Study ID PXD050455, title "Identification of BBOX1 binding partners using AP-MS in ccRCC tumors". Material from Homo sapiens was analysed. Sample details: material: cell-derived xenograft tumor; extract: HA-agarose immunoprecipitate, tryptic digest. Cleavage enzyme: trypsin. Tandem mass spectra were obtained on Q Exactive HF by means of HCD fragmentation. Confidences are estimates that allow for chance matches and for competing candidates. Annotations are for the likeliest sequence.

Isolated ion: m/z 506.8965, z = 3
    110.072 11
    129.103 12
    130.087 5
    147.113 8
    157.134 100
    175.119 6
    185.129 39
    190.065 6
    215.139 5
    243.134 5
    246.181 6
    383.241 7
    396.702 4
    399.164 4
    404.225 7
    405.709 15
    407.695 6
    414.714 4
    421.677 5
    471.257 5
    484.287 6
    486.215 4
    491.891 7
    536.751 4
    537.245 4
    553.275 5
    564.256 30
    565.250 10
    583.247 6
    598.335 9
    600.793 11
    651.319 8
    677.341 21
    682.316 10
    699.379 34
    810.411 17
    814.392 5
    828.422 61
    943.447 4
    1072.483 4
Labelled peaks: 175.119 (y1) | 404.225 (y3) | 564.256 (y4) | 677.341 (y5) | 814.392 (y6) | 943.447 (y7) | 1072.483 (y8) | 536.751 (y8^2+) | 600.793 (y9^2+) | 651.319 (y10^2+) | 421.677 (b6^2+) | 190.065 (a1) | 110.072 (imm(H))
Putative peptide: (cam)-C(cam)TKEEHLC(cam)TQR
Estimated confidence: 85%
Could also be: another sequence or form - 15%
PTMs: carbamidomethylation on the N-terminus, carbamidomethylation on C1 and carbamidomethylation on C8
Theoretical neutral mass: 1517.6715 Da
Precursor error: -2.5 ppm
Explained intensity: 24%
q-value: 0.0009
Protein match: Isoform 2 of Tropomyosin alpha-3 chain (TPM3, P06753-2)
Protein positions: 226-236
Protein's organism: Homo sapiens
Observed mass: 1517.668 Da